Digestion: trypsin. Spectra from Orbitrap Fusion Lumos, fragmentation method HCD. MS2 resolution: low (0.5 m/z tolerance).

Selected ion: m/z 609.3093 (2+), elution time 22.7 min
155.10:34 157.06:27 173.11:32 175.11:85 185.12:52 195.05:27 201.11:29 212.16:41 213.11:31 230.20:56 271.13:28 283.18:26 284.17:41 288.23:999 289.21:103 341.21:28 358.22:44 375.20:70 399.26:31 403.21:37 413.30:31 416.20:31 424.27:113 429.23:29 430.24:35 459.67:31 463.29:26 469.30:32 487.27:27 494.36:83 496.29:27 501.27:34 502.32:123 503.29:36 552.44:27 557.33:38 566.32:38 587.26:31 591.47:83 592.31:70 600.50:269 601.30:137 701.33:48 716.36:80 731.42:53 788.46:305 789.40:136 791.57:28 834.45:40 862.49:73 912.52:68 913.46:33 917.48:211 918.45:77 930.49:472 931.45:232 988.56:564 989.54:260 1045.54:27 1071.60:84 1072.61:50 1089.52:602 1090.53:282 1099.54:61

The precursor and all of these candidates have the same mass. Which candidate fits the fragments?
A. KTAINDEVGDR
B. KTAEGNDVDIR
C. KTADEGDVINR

Choice B, KTAEGNDVDIR.

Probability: 99%
Peak labels:
157.06: y1-H2O
175.11: y1
212.16: b2-H2O
230.20: b2
271.13: y2-NH3
283.18: b3-H2O
284.17: b3-NH3
288.23: y2
403.21: y3
413.30: b4-NH3
430.24: b4
469.30: b5-H2O
487.27: b5
502.32: y4
503.29: y4 iso1
600.50: p-H2O²⁺
716.36: b7
731.42: y6
788.46: y7
789.40: y7 iso1
912.52: b9-H2O
917.48: y8
918.45: y8 iso1
930.49: b9
931.45: b9 iso1
988.56: y9
989.54: y9 iso1
1071.60: y10-H2O
1089.52: y10
1090.53: y10 iso1